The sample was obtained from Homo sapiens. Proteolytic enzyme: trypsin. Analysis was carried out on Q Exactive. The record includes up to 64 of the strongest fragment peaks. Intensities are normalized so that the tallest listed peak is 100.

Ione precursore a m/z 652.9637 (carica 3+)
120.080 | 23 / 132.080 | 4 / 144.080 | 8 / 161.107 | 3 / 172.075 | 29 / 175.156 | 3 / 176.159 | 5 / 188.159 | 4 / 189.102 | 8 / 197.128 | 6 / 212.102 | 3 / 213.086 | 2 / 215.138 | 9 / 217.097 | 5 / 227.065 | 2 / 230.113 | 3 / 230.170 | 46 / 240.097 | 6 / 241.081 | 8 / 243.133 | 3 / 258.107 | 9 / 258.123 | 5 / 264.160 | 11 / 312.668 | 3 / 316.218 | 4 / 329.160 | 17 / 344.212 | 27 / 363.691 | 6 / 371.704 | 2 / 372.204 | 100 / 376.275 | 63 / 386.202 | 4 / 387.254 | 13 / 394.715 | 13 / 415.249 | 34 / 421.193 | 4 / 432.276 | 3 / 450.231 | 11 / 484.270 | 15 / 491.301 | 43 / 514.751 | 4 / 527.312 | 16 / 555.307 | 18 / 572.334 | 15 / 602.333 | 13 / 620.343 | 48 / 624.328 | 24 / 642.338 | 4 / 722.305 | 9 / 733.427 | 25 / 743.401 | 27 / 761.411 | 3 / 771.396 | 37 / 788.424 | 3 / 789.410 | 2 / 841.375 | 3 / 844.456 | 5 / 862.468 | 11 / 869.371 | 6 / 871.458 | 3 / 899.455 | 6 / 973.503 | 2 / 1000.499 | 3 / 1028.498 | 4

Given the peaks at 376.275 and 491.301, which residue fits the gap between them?
A gap of 115.026 fits aspartate (D), residue mass 115.027.

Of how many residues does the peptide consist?
Residues: 12.

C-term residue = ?
Lysine (K).

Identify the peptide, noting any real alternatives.
(+229.16)-NAS(+79.97)AS(+79.97)FQELEDK(+229.16) (confidence 99%)

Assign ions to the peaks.
* 376.275 = y1
* 620.343 = y3
* 230.170 = intact tag
* 491.301 = y2
* 415.249 = b2
* 344.212 = b1
* 733.427 = y4
* 120.080 = F immonium
* 555.307 = b4-H3PO4
* 484.270 = b3-H3PO4
* 602.333 = y3-H2O
* 387.254 = a2
* 862.468 = y5
* 722.305 = b5-H3PO4
* 258.107 = internal-QE
* 215.138 = internal-EL-CO
* 869.371 = b6-H3PO4
* 240.097 = internal-QE-H2O
* 844.456 = y5-H2O
* 316.218 = a1
* 243.133 = internal-EL
* 230.113 = internal-QE-CO
* 973.503 = y6-NH3

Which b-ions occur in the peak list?
b1 and b2.